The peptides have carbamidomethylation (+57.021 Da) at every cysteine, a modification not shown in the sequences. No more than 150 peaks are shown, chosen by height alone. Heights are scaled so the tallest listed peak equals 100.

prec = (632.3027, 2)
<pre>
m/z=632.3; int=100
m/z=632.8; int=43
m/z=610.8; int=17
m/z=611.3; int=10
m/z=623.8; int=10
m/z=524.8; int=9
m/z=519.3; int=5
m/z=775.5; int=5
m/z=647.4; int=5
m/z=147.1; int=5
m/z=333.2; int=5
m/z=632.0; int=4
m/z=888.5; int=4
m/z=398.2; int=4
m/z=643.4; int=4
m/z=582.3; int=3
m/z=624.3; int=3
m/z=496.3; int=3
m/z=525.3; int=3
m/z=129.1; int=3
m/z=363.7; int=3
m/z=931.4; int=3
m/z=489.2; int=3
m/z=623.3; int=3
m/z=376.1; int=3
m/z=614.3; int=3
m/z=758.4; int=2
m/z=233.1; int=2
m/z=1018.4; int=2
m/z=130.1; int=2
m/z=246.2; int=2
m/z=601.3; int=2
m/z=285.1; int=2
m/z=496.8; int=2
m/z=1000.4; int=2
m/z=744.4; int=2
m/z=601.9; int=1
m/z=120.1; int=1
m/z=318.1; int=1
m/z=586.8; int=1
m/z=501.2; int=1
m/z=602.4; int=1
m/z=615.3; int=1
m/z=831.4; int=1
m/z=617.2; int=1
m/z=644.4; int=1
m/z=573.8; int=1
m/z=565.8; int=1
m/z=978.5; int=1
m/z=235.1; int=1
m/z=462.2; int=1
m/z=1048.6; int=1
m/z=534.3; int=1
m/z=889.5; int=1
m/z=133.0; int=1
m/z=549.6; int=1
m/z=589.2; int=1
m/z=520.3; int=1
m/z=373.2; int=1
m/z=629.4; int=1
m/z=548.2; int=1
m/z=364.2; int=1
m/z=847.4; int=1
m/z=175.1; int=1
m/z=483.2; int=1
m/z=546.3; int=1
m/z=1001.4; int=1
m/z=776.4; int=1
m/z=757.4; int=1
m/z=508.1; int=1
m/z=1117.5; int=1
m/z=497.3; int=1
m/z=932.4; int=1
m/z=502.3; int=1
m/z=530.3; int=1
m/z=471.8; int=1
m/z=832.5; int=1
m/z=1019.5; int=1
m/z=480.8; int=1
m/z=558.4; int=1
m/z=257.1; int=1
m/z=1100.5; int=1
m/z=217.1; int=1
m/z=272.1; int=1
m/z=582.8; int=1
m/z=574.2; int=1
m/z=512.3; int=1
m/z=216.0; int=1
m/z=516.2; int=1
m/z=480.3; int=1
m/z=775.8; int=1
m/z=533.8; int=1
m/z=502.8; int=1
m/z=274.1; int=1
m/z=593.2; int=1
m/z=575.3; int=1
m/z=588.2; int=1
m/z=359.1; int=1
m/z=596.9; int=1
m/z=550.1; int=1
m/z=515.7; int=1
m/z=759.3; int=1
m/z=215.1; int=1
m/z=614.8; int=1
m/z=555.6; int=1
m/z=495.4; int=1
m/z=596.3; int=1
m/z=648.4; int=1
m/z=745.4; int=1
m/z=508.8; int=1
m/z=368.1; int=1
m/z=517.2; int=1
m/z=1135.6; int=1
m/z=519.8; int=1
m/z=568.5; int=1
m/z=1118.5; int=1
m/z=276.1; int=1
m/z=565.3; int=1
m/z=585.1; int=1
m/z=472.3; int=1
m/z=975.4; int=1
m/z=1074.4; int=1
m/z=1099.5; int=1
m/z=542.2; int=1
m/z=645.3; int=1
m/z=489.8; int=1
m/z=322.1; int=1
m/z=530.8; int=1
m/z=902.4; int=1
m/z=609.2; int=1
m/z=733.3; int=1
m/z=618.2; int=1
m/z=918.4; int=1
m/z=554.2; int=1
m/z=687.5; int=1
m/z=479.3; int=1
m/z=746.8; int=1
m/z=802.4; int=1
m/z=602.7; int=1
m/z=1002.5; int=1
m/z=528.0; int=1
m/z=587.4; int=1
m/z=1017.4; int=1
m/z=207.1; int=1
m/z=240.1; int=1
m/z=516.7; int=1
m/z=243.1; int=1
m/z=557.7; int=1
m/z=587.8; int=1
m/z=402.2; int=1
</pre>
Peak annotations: y1-H2O (129.1) | y1 (147.1) | b2 (216.0) | y2 (246.2) | y3 (333.2) | b3 (376.1) | y4 (462.2) | b4 (489.2) | y5-H2O (501.2) | y5 (519.3) | y9++ (524.8) | y10++ (582.3) | b5 (617.2) | b5 M+1 (618.2) | p-H2O++ (623.3) | y6 (647.4) | y6 M+1 (648.4) | y7-H2O (757.4) | y7-NH3 (758.4) | y7-NH3 M+1 (759.3) | y7 (775.5) | b7 (802.4) | y8 (888.5) | y8 M+1 (889.5) | b8 (931.4) | b8 M+1 (932.4) | b9-H2O (1000.4) | b9 (1018.4) | b9 M+1 (1019.5) | y9 (1048.6) | b10-H2O (1099.5) | b10-NH3 (1100.5) | b10 (1117.5) | b10 M+1 (1118.5)
Top hit: (carb)-GDCLQKGESVK - high
Mods: carbamylation on the N-terminus | Elemental formula: C50H86N16O20S | Monoisotopic mass: 1262.5925 Da | Mass error: -1.3 ppm | Bonds covered: 10 of 10 | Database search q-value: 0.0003 | Source protein: Cold shock domain-containing protein E1 (CSDE1, O75534) | Location: 643-653 | Order not shown by the fragments: none

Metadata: The sample was taken from Homo sapiens. Enzymatic digestion was performed using trypsin. Mass spectrometer Orbitrap Fusion Lumos, fragmentation HCD. Low-resolution MS/MS; allow 0.5 m/z on fragment masses.